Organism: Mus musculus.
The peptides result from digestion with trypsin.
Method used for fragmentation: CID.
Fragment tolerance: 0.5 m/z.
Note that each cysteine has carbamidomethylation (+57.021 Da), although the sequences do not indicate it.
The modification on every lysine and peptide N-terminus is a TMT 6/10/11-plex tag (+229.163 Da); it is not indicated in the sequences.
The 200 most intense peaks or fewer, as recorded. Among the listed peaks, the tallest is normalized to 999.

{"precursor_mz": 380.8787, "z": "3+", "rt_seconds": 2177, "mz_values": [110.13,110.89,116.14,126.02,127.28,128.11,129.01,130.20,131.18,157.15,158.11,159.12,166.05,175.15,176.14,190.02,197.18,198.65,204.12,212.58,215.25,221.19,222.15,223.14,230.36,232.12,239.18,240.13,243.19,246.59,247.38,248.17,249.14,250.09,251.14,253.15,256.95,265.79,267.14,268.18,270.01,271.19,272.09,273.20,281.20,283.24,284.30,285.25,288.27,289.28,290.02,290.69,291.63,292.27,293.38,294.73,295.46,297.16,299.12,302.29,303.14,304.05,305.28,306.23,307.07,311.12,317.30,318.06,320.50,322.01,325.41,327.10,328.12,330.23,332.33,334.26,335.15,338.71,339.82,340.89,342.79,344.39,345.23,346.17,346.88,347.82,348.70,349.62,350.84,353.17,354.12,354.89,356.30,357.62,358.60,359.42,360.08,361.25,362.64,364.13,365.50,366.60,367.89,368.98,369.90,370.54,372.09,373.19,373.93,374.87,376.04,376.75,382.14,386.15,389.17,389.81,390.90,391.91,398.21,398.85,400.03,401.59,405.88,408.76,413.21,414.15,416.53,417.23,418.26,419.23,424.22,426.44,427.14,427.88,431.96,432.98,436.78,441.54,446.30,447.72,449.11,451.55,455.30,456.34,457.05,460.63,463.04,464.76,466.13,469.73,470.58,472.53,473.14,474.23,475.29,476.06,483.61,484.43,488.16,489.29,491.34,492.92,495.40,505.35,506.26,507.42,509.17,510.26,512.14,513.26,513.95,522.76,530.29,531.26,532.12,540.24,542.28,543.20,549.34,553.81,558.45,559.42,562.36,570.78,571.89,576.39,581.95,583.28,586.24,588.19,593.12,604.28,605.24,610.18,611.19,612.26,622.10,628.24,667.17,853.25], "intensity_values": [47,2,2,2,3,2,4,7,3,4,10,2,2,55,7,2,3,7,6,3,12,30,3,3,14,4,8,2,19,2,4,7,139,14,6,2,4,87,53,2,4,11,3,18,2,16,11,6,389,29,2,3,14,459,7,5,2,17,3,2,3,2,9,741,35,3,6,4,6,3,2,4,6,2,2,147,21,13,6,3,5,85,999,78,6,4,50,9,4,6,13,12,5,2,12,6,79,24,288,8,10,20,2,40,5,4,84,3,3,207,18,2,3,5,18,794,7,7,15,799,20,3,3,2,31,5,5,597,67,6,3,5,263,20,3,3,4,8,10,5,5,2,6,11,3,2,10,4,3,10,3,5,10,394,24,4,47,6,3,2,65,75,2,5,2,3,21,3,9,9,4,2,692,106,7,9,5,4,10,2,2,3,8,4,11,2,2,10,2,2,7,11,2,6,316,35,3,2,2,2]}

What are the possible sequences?
DEHLELR
Confidence: very strong

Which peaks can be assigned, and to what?
immonium H = 110.13; y1 = 175.15; y4++ = 265.79; y2 = 288.27; b3++ = 306.23; y5++ = 334.26; b1 = 345.23; b4++ = 362.64; precursor-H2O+++ = 374.87; y6++ = 398.85; y3 = 417.23; b5++ = 427.14; b2 = 474.23; b2 isotope = 475.29; y4 = 530.29; y4 isotope = 531.26; b3 = 611.19; b3 isotope = 612.26

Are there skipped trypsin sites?
None were missed.

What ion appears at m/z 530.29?
m/z 530.29, ion y4, the last 4 residues (LELR), charge 1+.